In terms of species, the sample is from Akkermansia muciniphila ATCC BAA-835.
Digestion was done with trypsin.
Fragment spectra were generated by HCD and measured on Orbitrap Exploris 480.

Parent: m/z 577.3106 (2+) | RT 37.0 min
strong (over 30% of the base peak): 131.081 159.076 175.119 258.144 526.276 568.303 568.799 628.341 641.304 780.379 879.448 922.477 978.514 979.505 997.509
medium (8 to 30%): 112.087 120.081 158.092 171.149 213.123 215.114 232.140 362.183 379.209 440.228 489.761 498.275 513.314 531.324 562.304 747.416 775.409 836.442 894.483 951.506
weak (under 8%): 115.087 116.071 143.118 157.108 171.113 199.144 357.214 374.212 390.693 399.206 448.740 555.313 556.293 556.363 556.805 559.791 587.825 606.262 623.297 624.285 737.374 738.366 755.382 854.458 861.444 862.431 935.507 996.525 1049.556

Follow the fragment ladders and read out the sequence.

Precursor m/z = 577.3106, charge = 2+, neutral mass = 1152.607 Da.

y fragments, read from the C-terminus, starting with one water and one proton (19.018):
y1 175.119: +156.101 = R
y2 232.140: +57.021 = G
y3 379.209: +147.069 = F
y4 526.276: +147.067 = F
y5 641.304: +115.028 = D
Last y ion to whole peptide (MH+): 512.31 = unidentified residues

The b ions, taken from the N-terminus, build up from a proton (1.007):
b2 159.076: +158.069 = a gap consistent with A + S, or G + T
b3 258.144: +99.068 = V
b4 357.214: +99.070 = V
b5 513.314: +156.100 = R
b6 628.341: +115.027 = D
b7 775.409: +147.068 = F
b8 922.477: +147.068 = F
b9 979.505: +57.028 = G
What is left from the last b ion to MH+ less water: 156.10 = R

Result: [gap 158.069]VVRDFFGR, incomplete where a mass is shown.

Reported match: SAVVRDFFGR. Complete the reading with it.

158.069 Da is SA, whose residues add up to 158.069.
Total: 1152.604 Da calculated, 1152.607 Da from the precursor.

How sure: 99%
Ions assigned:
R-NH3 immonium	112.087
F immonium	120.081
a(2)	131.081
int(AV-CO)	143.118
y(1)-H2O	157.108
y(1)-NH3	158.092
b(2)	159.076
int(AV)	171.113
int(VV-CO)	171.149
y(1)	175.119
int(VV)	199.144
y(2)-NH3	215.114
y(2)	232.140
b(3)	258.144
b(4)	357.214
y(3)-NH3	362.183
y(3)	379.209
y(6)-NH3 2+	390.693
y(6) 2+	399.206
y(7)-NH3 2+	440.228
y(7) 2+	448.740
y(8)-NH3 2+	489.761
y(8) 2+	498.275
b(5)	513.314
y(4)	526.276
prec-H2O 2+	568.303
prec-NH3 2+	568.799
y(5)-H2O	623.297
b(6)	628.341
y(5)	641.304
a(7)	747.416
b(7)	775.409
y(6)-NH3	780.379
y(7)-NH3	879.448
a(8)	894.483
b(8)	922.477
a(9)	951.506
y(8)-NH3	978.514
b(9)	979.505
y(9)-NH3	1049.556